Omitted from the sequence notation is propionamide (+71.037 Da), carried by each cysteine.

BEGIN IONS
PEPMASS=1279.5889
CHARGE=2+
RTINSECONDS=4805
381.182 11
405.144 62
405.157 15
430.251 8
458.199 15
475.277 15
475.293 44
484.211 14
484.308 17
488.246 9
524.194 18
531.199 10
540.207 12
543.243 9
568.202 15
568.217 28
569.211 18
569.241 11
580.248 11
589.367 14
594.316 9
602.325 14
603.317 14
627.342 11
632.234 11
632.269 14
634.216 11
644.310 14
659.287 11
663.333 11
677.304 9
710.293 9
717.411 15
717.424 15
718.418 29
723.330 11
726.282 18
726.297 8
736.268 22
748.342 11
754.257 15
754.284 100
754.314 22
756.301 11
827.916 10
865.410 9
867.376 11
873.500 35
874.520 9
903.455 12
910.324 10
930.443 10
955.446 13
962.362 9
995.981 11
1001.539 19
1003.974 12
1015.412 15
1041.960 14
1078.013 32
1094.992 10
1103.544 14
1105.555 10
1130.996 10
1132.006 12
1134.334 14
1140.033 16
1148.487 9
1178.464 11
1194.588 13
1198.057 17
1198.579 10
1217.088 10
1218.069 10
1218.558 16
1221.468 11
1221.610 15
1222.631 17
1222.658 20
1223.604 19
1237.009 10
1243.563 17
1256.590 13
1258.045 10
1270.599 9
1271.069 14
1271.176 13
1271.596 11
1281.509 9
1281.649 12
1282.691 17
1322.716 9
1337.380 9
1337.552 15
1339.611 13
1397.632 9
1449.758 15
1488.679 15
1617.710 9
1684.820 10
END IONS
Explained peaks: 475.293 -> y4, 717.411 -> y6 +EI, 873.500 -> y8 +GV, 1222.631 -> y11 +AYD, 1449.758 -> y13 +QV, 995.981 -> y17²⁺, 405.144 -> b3 +CTE, 568.202 -> b4 +Y, 754.284 -> b5 +W, 736.268 -> b5-H2O, 962.362 -> b7-H2O, 540.207 -> a4, 1270.599 -> prec-H2O²⁺, 1271.069 -> prec-NH3²⁺
Candidates, best first:
- CTEYWPEEQVAYDGVEITVQK, probability 90%
PTMs: only the fixed ones
Chemical formula: C114H168N26O39S
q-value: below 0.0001
Protein match: Tyrosine-protein phosphatase non-receptor type 5 (PTPN5, P54829)
Species: Homo sapiens
Measured neutral mass: 2557.163 Da
Order not shown by the fragments: C1-E3, P6-E8, Q9-V10, A11-D13, G14-V15, E16-I17, T18-K21

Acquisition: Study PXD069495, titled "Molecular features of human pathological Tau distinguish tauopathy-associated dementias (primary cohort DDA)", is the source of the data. The analysed material came from Homo sapiens. Sample conditions: material: cerebral cortex; clinical group: chronic traumatic encephalopathy; extract: sarkosyl-insoluble fraction. Proteins were digested with trypsin. Recorded on timsTOF Pro.